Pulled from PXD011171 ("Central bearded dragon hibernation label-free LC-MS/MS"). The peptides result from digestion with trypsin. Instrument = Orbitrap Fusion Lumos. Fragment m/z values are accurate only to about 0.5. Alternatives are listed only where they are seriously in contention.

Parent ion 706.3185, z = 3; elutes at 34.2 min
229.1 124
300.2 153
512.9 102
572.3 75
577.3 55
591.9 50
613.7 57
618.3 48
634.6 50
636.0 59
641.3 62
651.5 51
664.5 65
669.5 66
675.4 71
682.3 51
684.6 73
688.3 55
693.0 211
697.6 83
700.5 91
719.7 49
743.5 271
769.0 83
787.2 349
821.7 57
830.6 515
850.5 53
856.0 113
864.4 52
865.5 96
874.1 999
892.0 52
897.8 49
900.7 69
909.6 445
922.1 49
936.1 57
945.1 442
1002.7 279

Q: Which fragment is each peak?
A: 572.3 -> y5; 512.9 -> y9++; 613.7 -> y11++ +SD; 664.5 -> y12++ +T; 693.0 -> y13++ +G; 743.5 -> y14++ +T; 787.2 -> y15++ +S; 830.6 -> y16++ +S; 874.1 -> y17++ +S; 909.6 -> y18++ +A; 945.1 -> y19++ +A; 1002.7 -> y20++ +D; 229.1 -> b2 +LD; 300.2 -> b3 +A; 669.5 -> y6-H2O; 700.5 -> parent-H2O+++

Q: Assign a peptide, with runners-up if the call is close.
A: LDAASSSTGTSDSYSDRPSGR [very strong]

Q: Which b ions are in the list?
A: b2 and b3.

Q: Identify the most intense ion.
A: m/z 874.1 corresponds to y17++, i.e. the last 17 residues (SSSTGTSDSYSDRPSGR), charge 2+.

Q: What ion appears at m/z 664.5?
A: The ion y12++ gives the peak at m/z 664.5; it corresponds to the last 12 residues (TSDSYSDRPSGR), charge 2+.

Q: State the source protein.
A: Protein phosphatase 1 regulatory subunit (PPP1R12B, A0A6J0SPH2), residues 886 to 906.